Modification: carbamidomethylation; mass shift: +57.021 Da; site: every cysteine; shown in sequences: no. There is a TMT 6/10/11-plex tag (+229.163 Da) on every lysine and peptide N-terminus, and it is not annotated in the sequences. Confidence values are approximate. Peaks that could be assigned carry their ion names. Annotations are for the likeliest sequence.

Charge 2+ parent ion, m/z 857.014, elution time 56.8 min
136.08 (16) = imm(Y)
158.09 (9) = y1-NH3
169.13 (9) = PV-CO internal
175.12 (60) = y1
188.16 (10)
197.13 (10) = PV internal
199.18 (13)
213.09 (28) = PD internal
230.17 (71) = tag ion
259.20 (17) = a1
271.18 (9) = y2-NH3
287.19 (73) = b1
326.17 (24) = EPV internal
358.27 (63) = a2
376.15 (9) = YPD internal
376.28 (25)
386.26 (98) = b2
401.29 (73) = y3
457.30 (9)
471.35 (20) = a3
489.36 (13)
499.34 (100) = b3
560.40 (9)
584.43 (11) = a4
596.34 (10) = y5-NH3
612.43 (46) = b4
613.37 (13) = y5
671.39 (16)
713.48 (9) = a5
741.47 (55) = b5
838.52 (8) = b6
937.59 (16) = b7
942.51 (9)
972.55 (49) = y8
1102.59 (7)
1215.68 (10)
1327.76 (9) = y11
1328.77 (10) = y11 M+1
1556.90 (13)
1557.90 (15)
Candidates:
1. GVLIEPVYPDIIR | 0.99
Share of listed intensity explained: 86%
Cleavages seen: 10 of 12
Protein: Serine/threonine-protein phosphatase 2A 56 kDa regulatory subunit beta isoform (Ppp2r5b, Q6PD28)
Protein positions: 119-131
Observed mass: 1712.013 Da
Stretches of unproven order: P9-D10

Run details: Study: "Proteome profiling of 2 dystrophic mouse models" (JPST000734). Organism: Mus musculus. Experimental condition: strain: C57BL/6 background; material: tibialis anterior muscle; health: mixed: healthy and Duchenne muscular dystrophy models; multiplexed genotypes: wild type, mdx, mdx52 (3 mice each); fraction: IEF fraction 41. Cleavage enzyme: trypsin. Instrument and fragmentation method: Q Exactive, HCD.